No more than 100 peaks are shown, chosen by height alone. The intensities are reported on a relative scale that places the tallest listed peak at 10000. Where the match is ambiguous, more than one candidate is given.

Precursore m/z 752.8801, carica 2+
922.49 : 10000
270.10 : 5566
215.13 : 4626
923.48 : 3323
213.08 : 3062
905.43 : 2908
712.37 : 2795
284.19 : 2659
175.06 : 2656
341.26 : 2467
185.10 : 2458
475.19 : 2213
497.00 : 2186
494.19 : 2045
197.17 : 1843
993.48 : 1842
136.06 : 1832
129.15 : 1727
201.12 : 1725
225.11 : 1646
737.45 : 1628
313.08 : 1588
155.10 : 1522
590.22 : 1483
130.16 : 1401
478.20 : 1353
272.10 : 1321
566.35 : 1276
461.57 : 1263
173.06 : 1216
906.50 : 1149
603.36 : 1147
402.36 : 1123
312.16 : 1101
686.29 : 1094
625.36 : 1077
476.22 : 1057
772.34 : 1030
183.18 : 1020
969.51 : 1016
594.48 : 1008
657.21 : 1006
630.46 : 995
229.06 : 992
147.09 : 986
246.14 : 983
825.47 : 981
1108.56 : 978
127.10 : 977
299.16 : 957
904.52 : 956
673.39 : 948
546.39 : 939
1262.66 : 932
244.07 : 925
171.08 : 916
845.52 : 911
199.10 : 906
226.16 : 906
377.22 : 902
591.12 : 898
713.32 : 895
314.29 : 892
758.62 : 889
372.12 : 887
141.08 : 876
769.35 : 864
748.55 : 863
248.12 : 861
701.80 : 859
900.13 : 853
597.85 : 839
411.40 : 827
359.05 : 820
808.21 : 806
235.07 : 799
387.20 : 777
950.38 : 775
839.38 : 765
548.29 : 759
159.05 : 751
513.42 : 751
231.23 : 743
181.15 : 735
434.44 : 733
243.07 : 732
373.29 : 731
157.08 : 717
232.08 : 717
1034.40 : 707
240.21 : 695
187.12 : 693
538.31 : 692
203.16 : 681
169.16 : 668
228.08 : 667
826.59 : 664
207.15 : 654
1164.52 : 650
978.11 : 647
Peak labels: 147.09: y1, 248.12: y2, 377.22: y3, 478.20: y4, 625.36: y5, 712.37: y6, 825.47: y7, 922.49: y8, 993.48: y9, 1108.56: y10, 603.36: y11^2, 1262.66: y12, 243.07: b2, 129.15: y1-H2O, 231.23: y2-NH3, 904.52: y8-H2O, 905.43: y8-NH3, 225.11: b2-H2O, 494.19: b5-H2O, 215.13: a2, 272.10: a3, 713.32: y6 M+1, 826.59: y7 M+1, 906.50: y8-NH3 M+1, 923.48: y8 M+1
First choice: ELGPDAPLSFTETK
Posterior probability: 99%
Lower-ranked matches: nothing close
PTMs: none
Calculated mass: 1503.7457 Da
Precursor mass error: -0.0 ppm
Matched intensity: 35%
Backbone bonds with an ion: 12 of 13
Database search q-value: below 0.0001
Protein's organism: Mycolicibacterium smegmatis
Precursor neutral mass: 1503.746 Da
Order not fixed by the main ion series: E1-L2

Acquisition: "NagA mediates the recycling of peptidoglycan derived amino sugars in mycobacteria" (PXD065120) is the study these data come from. The material is from Mycolicibacterium smegmatis. Experimental condition: material: whole cells; medium: Middlebrook 7H9; time: mid-exponential phase (OD600 0.8); genotype: nagA deletion mutant. Protease used: trypsin. Instrument: Orbitrap Fusion. The fragment scans are low resolution (about ±0.5 m/z).